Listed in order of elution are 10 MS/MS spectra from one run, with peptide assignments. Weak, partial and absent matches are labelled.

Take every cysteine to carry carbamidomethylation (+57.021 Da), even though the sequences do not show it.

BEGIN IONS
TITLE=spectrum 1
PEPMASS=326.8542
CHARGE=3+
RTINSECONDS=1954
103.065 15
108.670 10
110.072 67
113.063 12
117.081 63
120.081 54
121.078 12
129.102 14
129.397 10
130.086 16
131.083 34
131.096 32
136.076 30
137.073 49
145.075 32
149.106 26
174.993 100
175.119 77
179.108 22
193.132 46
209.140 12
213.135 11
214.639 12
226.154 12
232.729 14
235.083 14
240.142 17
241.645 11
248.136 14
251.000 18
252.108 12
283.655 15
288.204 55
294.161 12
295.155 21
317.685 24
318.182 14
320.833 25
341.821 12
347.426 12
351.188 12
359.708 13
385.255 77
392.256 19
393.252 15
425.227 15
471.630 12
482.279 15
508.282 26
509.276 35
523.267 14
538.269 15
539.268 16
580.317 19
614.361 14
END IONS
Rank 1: LNHSAAPLR (prob. 60%) / none of these (prob. 40%)
Ions assigned: 110.072 imm(H), 175.119 y(1), 193.132 y(3)++, 288.204 y(2), 385.255 y(3), 523.267 b(5), 614.361 y(6)

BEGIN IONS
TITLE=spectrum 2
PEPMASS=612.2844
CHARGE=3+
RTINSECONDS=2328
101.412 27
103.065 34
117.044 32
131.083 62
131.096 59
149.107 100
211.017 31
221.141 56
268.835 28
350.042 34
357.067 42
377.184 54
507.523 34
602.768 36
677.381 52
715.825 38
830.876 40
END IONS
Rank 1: no peptide assigned

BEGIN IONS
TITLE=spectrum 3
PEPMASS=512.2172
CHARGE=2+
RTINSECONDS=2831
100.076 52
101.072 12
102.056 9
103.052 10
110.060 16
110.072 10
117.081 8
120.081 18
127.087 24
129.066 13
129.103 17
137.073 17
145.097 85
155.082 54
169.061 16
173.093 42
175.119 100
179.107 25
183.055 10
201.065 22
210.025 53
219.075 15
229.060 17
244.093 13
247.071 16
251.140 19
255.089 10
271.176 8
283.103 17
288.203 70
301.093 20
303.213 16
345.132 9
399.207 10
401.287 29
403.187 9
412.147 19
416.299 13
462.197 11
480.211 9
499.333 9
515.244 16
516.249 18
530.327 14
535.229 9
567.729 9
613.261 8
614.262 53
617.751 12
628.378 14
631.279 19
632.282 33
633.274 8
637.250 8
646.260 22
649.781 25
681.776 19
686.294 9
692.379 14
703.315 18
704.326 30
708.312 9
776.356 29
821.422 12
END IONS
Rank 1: none found

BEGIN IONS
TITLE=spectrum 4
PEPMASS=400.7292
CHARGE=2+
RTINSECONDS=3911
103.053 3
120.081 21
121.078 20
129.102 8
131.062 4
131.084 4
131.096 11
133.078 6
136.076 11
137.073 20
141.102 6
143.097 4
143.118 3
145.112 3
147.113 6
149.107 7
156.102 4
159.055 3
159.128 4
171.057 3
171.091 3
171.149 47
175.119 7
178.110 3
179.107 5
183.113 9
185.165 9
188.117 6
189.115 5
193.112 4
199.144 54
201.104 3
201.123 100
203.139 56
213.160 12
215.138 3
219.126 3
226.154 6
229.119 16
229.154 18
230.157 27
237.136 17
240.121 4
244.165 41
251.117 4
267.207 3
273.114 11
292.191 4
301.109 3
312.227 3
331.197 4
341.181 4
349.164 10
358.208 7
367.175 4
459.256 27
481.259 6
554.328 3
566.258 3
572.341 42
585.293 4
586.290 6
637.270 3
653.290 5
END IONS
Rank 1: DLITNPK (prob. 90%)
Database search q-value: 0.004; Order taken from the database: D1-L2
Ions assigned: 129.102 y(1)-H2O, 147.113 y(1), 201.123 a(2), 226.154 y(2)-H2O, 229.119 b(2), 244.165 y(2), 341.181 y(3)-NH3, 358.208 y(3), 459.256 y(4), 554.328 y(5)-H2O, 572.341 y(5)

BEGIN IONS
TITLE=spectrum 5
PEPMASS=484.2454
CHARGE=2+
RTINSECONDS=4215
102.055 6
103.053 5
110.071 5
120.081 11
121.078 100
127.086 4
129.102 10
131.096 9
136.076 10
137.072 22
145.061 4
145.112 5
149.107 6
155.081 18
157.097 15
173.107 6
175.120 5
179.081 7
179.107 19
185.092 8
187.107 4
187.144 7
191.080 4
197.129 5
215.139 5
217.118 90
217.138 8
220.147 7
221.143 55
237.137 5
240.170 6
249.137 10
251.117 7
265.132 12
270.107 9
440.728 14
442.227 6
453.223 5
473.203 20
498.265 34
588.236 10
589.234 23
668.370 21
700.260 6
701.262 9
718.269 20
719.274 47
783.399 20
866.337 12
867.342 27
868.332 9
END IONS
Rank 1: none found

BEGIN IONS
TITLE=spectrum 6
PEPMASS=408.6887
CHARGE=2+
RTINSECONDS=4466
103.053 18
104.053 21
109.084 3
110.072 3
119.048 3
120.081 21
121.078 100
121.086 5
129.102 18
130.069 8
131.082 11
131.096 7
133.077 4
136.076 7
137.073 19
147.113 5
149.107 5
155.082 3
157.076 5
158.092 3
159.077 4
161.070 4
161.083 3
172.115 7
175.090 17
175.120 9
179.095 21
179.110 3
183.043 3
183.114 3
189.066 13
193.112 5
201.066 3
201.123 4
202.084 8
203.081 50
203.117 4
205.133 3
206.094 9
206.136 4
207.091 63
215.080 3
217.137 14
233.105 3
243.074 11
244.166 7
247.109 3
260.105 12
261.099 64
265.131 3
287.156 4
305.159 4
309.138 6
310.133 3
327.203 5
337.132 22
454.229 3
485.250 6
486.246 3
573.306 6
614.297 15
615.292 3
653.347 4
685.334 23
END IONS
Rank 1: MAESHNK (prob. 55%) / none of these (prob. 45%)
Ions assigned: 104.053 imm(M), 110.072 imm(H), 129.102 y(1)-H2O, 147.113 y(1), 175.090 a(2), 203.081 b(2), 485.250 y(4), 614.297 y(5), 685.334 y(6)

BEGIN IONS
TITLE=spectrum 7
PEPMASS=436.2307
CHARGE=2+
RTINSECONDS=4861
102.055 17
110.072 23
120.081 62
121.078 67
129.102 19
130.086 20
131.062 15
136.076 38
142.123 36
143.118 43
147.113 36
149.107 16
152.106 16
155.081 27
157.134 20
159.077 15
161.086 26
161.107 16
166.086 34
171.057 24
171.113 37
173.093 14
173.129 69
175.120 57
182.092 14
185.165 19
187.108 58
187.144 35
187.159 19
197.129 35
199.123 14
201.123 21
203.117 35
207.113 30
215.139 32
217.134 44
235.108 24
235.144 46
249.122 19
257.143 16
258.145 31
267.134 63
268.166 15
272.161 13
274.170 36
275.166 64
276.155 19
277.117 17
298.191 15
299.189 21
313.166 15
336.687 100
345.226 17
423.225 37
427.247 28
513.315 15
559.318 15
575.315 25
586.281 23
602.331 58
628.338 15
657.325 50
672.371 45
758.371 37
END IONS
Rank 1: LTAYFEK (prob. 98%)
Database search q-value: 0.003; Order taken from the database: none
Ions assigned: 102.055 imm(E), 120.081 imm(F), 129.102 y(1)-H2O, 130.086 y(1)-NH3, 136.076 imm(Y), 147.113 y(1), 187.144 a(2), 197.129 b(2)-H2O, 215.139 b(2), 258.145 y(2)-H2O, 268.166 b(3)-H2O, 276.155 y(2), 423.225 y(3), 586.281 y(4), 657.325 y(5), 758.371 y(6)

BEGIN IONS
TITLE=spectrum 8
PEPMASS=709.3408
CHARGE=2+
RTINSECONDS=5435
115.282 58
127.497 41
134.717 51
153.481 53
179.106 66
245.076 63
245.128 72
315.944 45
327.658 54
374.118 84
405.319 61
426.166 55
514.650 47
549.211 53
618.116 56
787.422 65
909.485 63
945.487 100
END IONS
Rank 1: DEEVSAPVVEESK (prob. 90%)
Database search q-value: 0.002; Order taken from the database: D1-E2, S5-A6, P7-K13
Ions assigned: 245.076 b(2), 374.118 b(3), 787.422 y(7), 945.487 y(9)

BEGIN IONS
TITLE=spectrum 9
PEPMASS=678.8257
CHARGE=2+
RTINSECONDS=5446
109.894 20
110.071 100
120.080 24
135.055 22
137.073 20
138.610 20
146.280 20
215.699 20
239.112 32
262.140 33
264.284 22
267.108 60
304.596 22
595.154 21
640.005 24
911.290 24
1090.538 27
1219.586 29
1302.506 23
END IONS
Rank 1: HETIEVWAEDK (prob. 75%) / none of these (prob. 25%)
Ions assigned: 110.071 imm(H), 239.112 a(2), 262.140 y(2), 267.108 b(2), 1090.538 y(9), 1219.586 y(10)

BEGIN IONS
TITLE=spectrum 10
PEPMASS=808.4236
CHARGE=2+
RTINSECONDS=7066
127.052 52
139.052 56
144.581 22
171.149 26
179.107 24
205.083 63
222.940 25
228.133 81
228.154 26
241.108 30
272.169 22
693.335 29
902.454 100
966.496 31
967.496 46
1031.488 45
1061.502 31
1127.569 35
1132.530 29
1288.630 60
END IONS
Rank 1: no reliable match

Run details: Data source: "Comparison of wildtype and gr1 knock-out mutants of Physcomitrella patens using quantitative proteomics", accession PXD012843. Taxon: Physcomitrium patens. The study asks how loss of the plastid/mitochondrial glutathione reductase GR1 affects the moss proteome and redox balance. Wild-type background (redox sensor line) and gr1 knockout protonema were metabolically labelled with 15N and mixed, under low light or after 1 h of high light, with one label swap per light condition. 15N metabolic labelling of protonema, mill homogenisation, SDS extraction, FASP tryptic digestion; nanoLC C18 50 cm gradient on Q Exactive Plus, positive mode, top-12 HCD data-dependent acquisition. Recorded for this sample: material: protonema; treatment: low light; mixed genotypes: wild type background (plastid roGFP2 sensor line) and gr1 knockout. The protein sample was treated with trypsin for digestion. Ion dissociation was performed by HCD.